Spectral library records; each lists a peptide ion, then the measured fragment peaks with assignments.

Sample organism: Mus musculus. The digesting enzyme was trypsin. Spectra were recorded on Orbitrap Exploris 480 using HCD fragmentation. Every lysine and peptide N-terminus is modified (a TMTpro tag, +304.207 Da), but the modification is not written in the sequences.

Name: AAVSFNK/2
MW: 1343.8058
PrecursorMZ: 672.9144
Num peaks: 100
120.081 20 imm. F
136.076 13
173.151 9
175.120 24
175.157 7
178.167 5
179.171 12
230.172 90
232.178 21
233.182 33
233.188 7
248.196 7
272.174 10
305.216 77 tag ion
321.211 13
332.199 5
348.258 26 a1
362.238 5
375.222 8
376.254 75 b1
378.233 7
388.290 36
390.305 5
406.264 15
419.297 8 a2
440.286 8
447.291 88 b2
451.323 87 y1
461.307 5
468.281 23
489.302 6
507.313 24
508.345 20
518.366 19 a3
546.361 81 b3
548.340 5 y2-NH3
548.376 8
564.410 8
565.367 40 y2
567.349 13
592.403 6
602.388 6
605.398 6 a4
611.355 25
614.869 6
615.382 8 b4-H2O
615.876 78
620.398 21
633.393 43 b4
638.331 5
641.399 8
651.441 9
655.394 48
663.908 10 prec-H2O++
695.409 16 y3-NH3
707.413 5
712.436 35 y3
723.410 12
724.441 8
752.469 9 a5
762.450 17 b5-H2O
779.500 9
780.464 16 b5
782.440 10 y4-NH3
799.469 69 y4
825.491 12
866.513 6 a6
878.569 11
894.507 29 b6
895.487 5
895.525 8
898.538 24 y5
912.515 13
926.537 5
969.575 24 y6
998.570 5
1001.580 9
1040.616 19
1067.597 5
1068.613 6
1069.610 33
1070.607 49
1073.619 25
1074.621 31
1112.652 8
1115.656 16
1165.673 10
1166.666 16
1167.665 17
1169.673 7
1170.684 13
1172.682 13
1182.698 15
1183.689 67
1184.689 79
1187.696 42
1188.702 66
1189.607 6
1189.704 100
1230.745 14
Confidence in the match: very strong

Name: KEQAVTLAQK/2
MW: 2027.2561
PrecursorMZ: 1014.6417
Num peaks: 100
140.951 4
173.151 5
175.120 9
180.174 6
199.394 5
212.348 4
228.107 4
230.172 72
231.252 4
232.179 11
233.182 20
248.195 6
283.142 5
286.152 4
305.216 34 tag ion
354.245 4
386.242 5
388.290 20
395.593 4
447.739 5
451.323 69 y1
533.336 7
546.376 8
547.377 9
552.373 6
562.356 13 y2-NH3
579.382 33 y2
582.869 11 b5++
630.417 4
633.392 18 b6++
650.420 50 y3
685.782 5
709.435 5
709.527 9 a1
725.457 7 b8++
737.521 55 b1
748.420 4
763.504 25 y4
775.819 5
789.482 9 b9++
838.568 7 a2
862.542 5
864.553 50 y5
866.565 38 b2
881.445 4
898.556 6
918.581 10
963.622 16 y6
966.628 12 a3
986.531 9
994.625 38 b3
1005.639 10 prec-H2O++
1006.133 19 prec-NH3++
1007.599 5
1009.609 4
1034.659 9 y7
1037.667 9 a4
1065.663 48 b4
1111.663 7
1136.737 12 a5
1162.716 13 y8
1164.730 61 b5
1214.385 5
1217.730 4
1218.736 8
1221.756 6
1223.746 9
1247.771 7 b6-H2O
1265.780 46 b6
1273.754 7 y9-H2O
1291.767 14 y9
1295.788 5
1350.871 11 a7
1360.854 17 b7-H2O
1378.867 35 b7
1449.901 37 b8
1568.949 5
1577.961 25 b9
1594.734 5
1595.972 11
1643.997 7
1707.020 7
1712.837 4
1714.027 5
1716.026 7
1720.040 7
1724.071 10
1797.099 5
1799.109 14
1850.116 9
1852.116 7
1854.129 8
1856.133 13
1866.155 11
1867.148 44
1871.148 54
1872.154 72
1872.321 5
1873.157 100
1955.414 5
Confidence in the match: very strong

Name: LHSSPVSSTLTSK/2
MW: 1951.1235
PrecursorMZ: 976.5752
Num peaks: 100
178.167 3
179.171 5
225.100 8 int(HS)
230.172 13
232.179 11
233.182 21
233.188 5
246.100 4
251.205 3
284.162 3 int(SPV)
294.122 4 int(HSS-H2O)
305.216 29 tag ion
312.132 3 int(HSS)
371.195 3 int(SSPV)
388.290 7
390.306 29 a1
418.301 87 b1
451.323 32 y1
508.256 3
527.366 22 a2
538.356 43 y2
555.362 65 b2
582.824 3
591.831 3 b9-H2O++
614.399 12 a3
624.384 10 b3-H2O
639.405 50 y3
642.394 51 b3
683.421 4
693.405 6
699.417 4
701.432 17 a4
711.417 25 b4-H2O
729.427 56 b4
752.489 25 y4
758.924 4 y12-H2O++
767.930 10 y12++
826.479 4 b5
853.538 20 y5
878.441 3
896.456 4
897.554 12 a6
922.563 3 y6-H2O
925.550 30 b6
940.571 18 y6
958.567 4
967.571 13 prec-H2O++
994.572 10 b7-H2O
1009.591 3 y7-H2O
1012.584 9 b7
1027.604 35 y7
1062.588 6
1063.590 12
1071.622 3 a8
1081.604 7 b8-H2O
1099.615 5 b8
1126.673 5 y8
1149.622 3
1150.620 5
1152.624 4
1182.652 10 b9-H2O
1200.665 8 b9
1205.717 7 y9-H2O
1223.726 67 y9
1236.653 5
1237.653 8
1254.656 3
1285.754 4 a10
1292.746 4 y10-H2O
1295.739 7 b10-H2O
1310.759 30 y10
1313.747 11 b10
1373.715 5
1374.713 8
1379.776 3 y11-H2O
1396.787 7 b11-H2O
1397.791 38 y11
1414.795 7 b11
1483.821 4 b12-H2O
1501.832 5 b12
1516.843 4 y12-H2O
1519.842 7
1534.851 31 y12
1559.828 3
1629.860 3
1631.862 3
1647.937 7
1702.958 3
1719.969 7
1722.978 3
1746.986 3
1754.988 3
1755.986 6
1761.991 5
1773.001 12
1773.995 21
1780.009 3
1790.016 17
1791.012 62
1792.009 100
Confidence in the match: very strong

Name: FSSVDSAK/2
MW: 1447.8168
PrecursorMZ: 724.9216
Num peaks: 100
120.081 3 imm. F
136.077 2
175.120 4
176.161 2
178.167 3
179.171 7
179.177 2
191.171 2
230.172 27
232.179 14
233.182 24
233.188 4
248.195 2
251.205 2
290.186 3
304.232 3
305.216 29 tag ion
388.290 7
390.306 1
404.285 2
418.302 3
424.291 25 a1
448.258 2
449.256 2
451.323 38 y1
452.286 51 b1
470.296 3
511.323 3 a2
521.308 2 b2-H2O
522.361 20 y2
539.319 17 b2
555.362 1
563.285 2
564.282 3
566.293 1
567.314 23
596.341 6
598.357 6 a3
608.340 6 b3-H2O
609.394 61 y3
623.407 2
624.335 29
626.352 26 b3
653.361 3
661.425 8
679.379 2
679.416 2
681.358 8
681.393 2
693.345 3
697.388 31
697.426 9
706.414 1 y4-H2O
707.371 3
707.412 4 b4-H2O
715.915 3 prec-H2O++
742.445 2
749.385 2
750.383 2
823.491 10 y5
836.418 3
840.449 64 b5
892.514 2 y6-H2O
899.485 4 a6
909.471 5 b6-H2O
910.524 13 y6
927.481 21 b6
970.525 7 a7
979.545 4 y7-H2O
980.503 6 b7-H2O
983.489 2
984.488 4
985.557 1
997.556 24 y7
998.510 16 b7
1015.545 2
1016.530 7
1055.525 2
1056.519 3
1058.524 2
1124.568 2
1144.625 18
1198.643 2
1201.649 2
1216.661 10
1219.671 3
1252.675 1
1258.675 3
1261.689 2
1268.692 3
1269.687 9
1270.683 12
1275.698 3
1276.699 3
1286.706 22
1287.598 1
1287.700 81
1288.698 100
1293.714 21
1317.699 3
Confidence in the match: very strong